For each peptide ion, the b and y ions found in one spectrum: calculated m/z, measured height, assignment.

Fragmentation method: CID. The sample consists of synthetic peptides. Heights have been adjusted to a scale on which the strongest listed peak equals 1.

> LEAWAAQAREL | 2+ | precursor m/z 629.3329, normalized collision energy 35
243.134 ; intensité 0.39 "b2"
261.145 ; intensité 0.09 "y2"
314.171 ; intensité 0.22 "b3"
344.193 ; intensité 0.04 "y6^2"
379.711 ; intensité 0.02 "y7^2"
417.246 ; intensité 0.33 "y3"
472.751 ; intensité 0.26 "y8^2"
488.283 ; intensité 0.47 "y4"
499.264 ; intensité 0.26 "b9^2"
500.250 ; intensité 0.29 "b4"
508.270 ; intensité 0.38 "y9^2"
563.786 ; intensité 1.00 "b10^2"
571.287 ; intensité 0.40 "b5"
572.791 ; intensité 0.47 "y10^2"
616.341 ; intensité 0.44 "y5"
642.325 ; intensité 0.16 "b6"
687.378 ; intensité 0.83 "y6"
758.416 ; intensité 0.97 "y7"
770.383 ; intensité 0.28 "b7"
841.420 ; intensité 0.18 "b8"
944.495 ; intensité 0.31 "y8"
997.521 ; intensité 0.44 "b9"
1015.532 ; intensité 0.56 "y9"
1126.564 ; intensité 0.07 "b10"
1144.575 ; intensité 0.04 "y10"

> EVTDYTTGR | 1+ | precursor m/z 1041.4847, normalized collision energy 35
434.236 ; intensité 0.02 "y4"
445.193 ; intensité 0.02 "b4"
597.299 ; intensité 1.00 "y5"
608.256 ; intensité 0.02 "b5"
709.304 ; intensité 0.01 "b6"
712.326 ; intensité 0.03 "y6"
813.374 ; intensité 0.02 "y7"
912.442 ; intensité 0.16 "y8"

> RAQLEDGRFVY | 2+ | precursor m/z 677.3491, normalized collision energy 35
356.204 ; intensité 0.02 "b3"
443.209 ; intensité 0.01 "y7^2"
463.744 ; intensité 0.25 "b8^2"
469.288 ; intensité 0.03 "b4"
537.278 ; intensité 0.11 "b9^2"
586.812 ; intensité 0.15 "b10^2"
598.331 ; intensité 0.13 "b5"
599.299 ; intensité 0.03 "y10^2"
641.341 ; intensité 1.00 "y5"
713.358 ; intensité 0.95 "b6"
756.367 ; intensité 0.10 "y6"
770.379 ; intensité 0.03 "b7"
885.410 ; intensité 0.02 "y7"
998.494 ; intensité 0.02 "y8"
1126.553 ; intensité 0.01 "y9"
1197.590 ; intensité 0.04 "y10"

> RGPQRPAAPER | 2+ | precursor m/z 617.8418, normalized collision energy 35
175.119 ; intensité 0.03 "y1"
439.241 ; intensité 0.02 "b4"
466.265 ; intensité 0.01 "b9^2"
472.251 ; intensité 0.02 "y4"
511.281 ; intensité 0.02 "y9^2"
530.786 ; intensité 0.31 "b10^2"
539.791 ; intensité 1.00 "y10^2"
595.342 ; intensité 0.03 "b5"
640.341 ; intensité 0.03 "y6"
796.442 ; intensité 0.01 "y7"
1021.554 ; intensité 0.01 "y9"
1060.565 ; intensité 0.36 "b10"
1078.575 ; intensité 0.04 "y10"

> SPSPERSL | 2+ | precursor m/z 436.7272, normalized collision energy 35
185.092 ; intensité 0.39 "b2"
219.134 ; intensité 0.02 "y2"
272.124 ; intensité 0.15 "b3"
301.169 ; intensité 0.31 "y5^2"
327.664 ; intensité 0.01 "b6^2"
344.685 ; intensité 1.00 "y6^2"
371.180 ; intensité 0.04 "b7^2"
375.235 ; intensité 0.04 "y3"
393.211 ; intensité 0.34 "y7^2"
498.219 ; intensité 0.01 "b5"
504.278 ; intensité 0.12 "y4"
601.330 ; intensité 0.81 "y5"
654.321 ; intensité 0.02 "b6"
688.362 ; intensité 0.45 "y6"
785.415 ; intensité 0.01 "y7"

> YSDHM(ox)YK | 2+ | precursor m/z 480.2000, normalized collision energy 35
147.113 ; intensité 0.18 "y1"
251.103 ; intensité 0.29 "b2"
297.639 ; intensité 0.12 "y4^2"
310.176 ; intensité 0.18 "y2"
355.152 ; intensité 0.47 "y5^2"
366.130 ; intensité 0.24 "b3"
398.668 ; intensité 1.00 "y6^2"
407.147 ; intensité 0.12 "b6^2"
503.188 ; intensité 0.18 "b4"
594.270 ; intensité 0.71 "y4"
650.224 ; intensité 0.12 "b5"
709.297 ; intensité 1.00 "y5"
796.329 ; intensité 0.59 "y6"
813.287 ; intensité 0.53 "b6"

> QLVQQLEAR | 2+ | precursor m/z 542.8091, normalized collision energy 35
175.119 ; intensité 0.11 "y1"
242.150 ; intensité 0.22 "b2"
244.645 ; intensité 0.03 "y4^2"
246.156 ; intensité 0.71 "y2"
341.218 ; intensité 0.37 "b3"
372.704 ; intensité 0.70 "y6^2"
375.199 ; intensité 1.00 "y3"
422.238 ; intensité 0.45 "y7^2"
469.277 ; intensité 0.11 "b4"
478.780 ; intensité 0.11 "y8^2"
488.283 ; intensité 0.96 "y4"
597.336 ; intensité 0.08 "b5"
616.341 ; intensité 1.00 "y5"
710.420 ; intensité 0.07 "b6"
744.400 ; intensité 0.87 "y6"
839.462 ; intensité 0.17 "b7"
843.468 ; intensité 0.66 "y7"
910.499 ; intensité 0.07 "b8"
956.552 ; intensité 0.05 "y8"

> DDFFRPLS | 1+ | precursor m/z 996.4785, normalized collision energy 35
378.130 ; intensité 0.02 "b3"
619.356 ; intensité 0.02 "y5"
681.299 ; intensité 0.20 "b5"
766.425 ; intensité 1.00 "y6"
778.352 ; intensité 0.03 "b6"
881.452 ; intensité 0.51 "y7"
891.436 ; intensité 0.33 "b7"

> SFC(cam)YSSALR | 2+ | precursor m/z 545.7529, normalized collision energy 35
175.119 ; intensité 0.10 "y1"
223.640 ; intensité 0.04 "y4^2"
235.108 ; intensité 0.24 "b2"
288.203 ; intensité 0.09 "y2"
359.240 ; intensité 0.09 "y3"
395.138 ; intensité 0.28 "b3"
428.703 ; intensité 0.95 "y7^2"
446.272 ; intensité 0.22 "y4"
502.237 ; intensité 0.12 "y8^2"
533.304 ; intensité 0.43 "y5"
558.202 ; intensité 0.05 "b4"
645.234 ; intensité 0.07 "b5"
696.367 ; intensité 0.81 "y6"
732.266 ; intensité 0.04 "b6"
803.303 ; intensité 0.04 "b7"
856.398 ; intensité 1.00 "y7"
916.387 ; intensité 0.06 "b8"

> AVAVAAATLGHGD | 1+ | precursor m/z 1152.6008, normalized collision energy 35
328.125 ; intensité 0.02 "y3"
385.147 ; intensité 0.05 "y4"
412.255 ; intensité 0.03 "b5"
483.293 ; intensité 0.09 "b6"
498.231 ; intensité 0.11 "y5"
554.330 ; intensité 0.08 "b7"
599.278 ; intensité 0.32 "y6"
655.377 ; intensité 0.12 "b8"
670.315 ; intensité 0.21 "y7"
741.353 ; intensité 0.24 "y8"
768.461 ; intensité 0.11 "b9"
812.390 ; intensité 0.24 "y9"
825.483 ; intensité 0.24 "b10"
911.458 ; intensité 0.14 "y10"
962.542 ; intensité 1.00 "b11"
982.495 ; intensité 0.20 "y11"
1019.563 ; intensité 0.77 "b12"
1081.564 ; intensité 0.02 "y12"

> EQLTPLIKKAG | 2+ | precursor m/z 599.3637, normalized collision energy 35
258.108 ; intensité 0.11 "b2"
275.171 ; intensité 0.11 "y3"
363.747 ; intensité 0.08 "y7^2"
371.193 ; intensité 0.09 "b3"
403.266 ; intensité 0.20 "y4"
414.271 ; intensité 0.06 "y8^2"
462.282 ; intensité 0.04 "b8^2"
470.813 ; intensité 0.12 "y9^2"
472.240 ; intensité 0.06 "b4"
516.350 ; intensité 0.09 "y5"
526.329 ; intensité 0.22 "b9^2"
534.842 ; intensité 0.12 "y10^2"
561.848 ; intensité 0.47 "b10^2"
569.293 ; intensité 0.09 "b5"
629.434 ; intensité 0.03 "y6"
682.377 ; intensité 0.04 "b6"
726.487 ; intensité 1.00 "y7"
795.461 ; intensité 0.11 "b7"
827.535 ; intensité 0.34 "y8"
923.556 ; intensité 0.06 "b8"
940.619 ; intensité 0.27 "y9"
1051.651 ; intensité 0.02 "b9"

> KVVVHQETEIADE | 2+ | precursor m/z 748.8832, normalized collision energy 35
263.087 ; intensité 0.04 "y2"
327.239 ; intensité 0.02 "b3"
334.124 ; intensité 0.03 "y3"
410.737 ; intensité 0.01 "b7^2"
426.307 ; intensité 0.06 "b4"
447.209 ; intensité 0.04 "y4"
525.783 ; intensité 0.08 "b9^2"
563.366 ; intensité 0.10 "b5"
576.251 ; intensité 0.02 "y5"
582.325 ; intensité 0.23 "b10^2"
617.843 ; intensité 0.49 "b11^2"
675.357 ; intensité 1.00 "b12^2"
677.299 ; intensité 0.05 "y6"
684.836 ; intensité 0.11 "y12^2"
691.425 ; intensité 0.06 "b6"
806.341 ; intensité 0.01 "y7"
820.468 ; intensité 0.07 "b7"
921.515 ; intensité 0.05 "b8"
934.400 ; intensité 0.04 "y8"
1050.558 ; intensité 0.14 "b9"
1071.459 ; intensité 0.10 "y9"
1163.642 ; intensité 0.18 "b10"
1170.527 ; intensité 0.05 "y10"
1234.679 ; intensité 0.08 "b11"
1269.596 ; intensité 0.02 "y11"
1349.706 ; intensité 0.01 "b12"
1368.664 ; intensité 0.02 "y12"

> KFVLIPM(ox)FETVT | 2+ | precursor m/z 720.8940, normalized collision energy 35
375.239 ; intensité 0.02 "b3"
488.323 ; intensité 0.07 "b4"
596.293 ; intensité 0.02 "y5"
601.407 ; intensité 1.00 "b5"
611.831 ; intensité 0.07 "b10^2"
661.365 ; intensité 0.30 "b11^2"
840.381 ; intensité 0.74 "y7"
953.465 ; intensité 0.04 "y8"
1066.549 ; intensité 0.02 "y9"
1121.606 ; intensité 0.02 "b9"
1222.654 ; intensité 0.03 "b10"

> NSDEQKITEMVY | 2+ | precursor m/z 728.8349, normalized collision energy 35
281.150 ; intensité 0.04 "y2"
412.190 ; intensité 0.03 "y3"
446.152 ; intensité 0.02 "b4"
523.243 ; intensité 0.20 "b9^2"
541.233 ; intensité 0.02 "y4"
574.210 ; intensité 0.12 "b5"
588.764 ; intensité 0.68 "b10^2"
638.298 ; intensité 1.00 "b11^2"
642.280 ; intensité 0.03 "y5"
702.305 ; intensité 0.11 "b6"
815.389 ; intensité 0.07 "b7"
883.459 ; intensité 0.02 "y7"
916.437 ; intensité 0.05 "b8"
1011.518 ; intensité 0.01 "y8"
1045.480 ; intensité 0.15 "b9"
1176.520 ; intensité 0.19 "b10"
1275.589 ; intensité 0.02 "b11"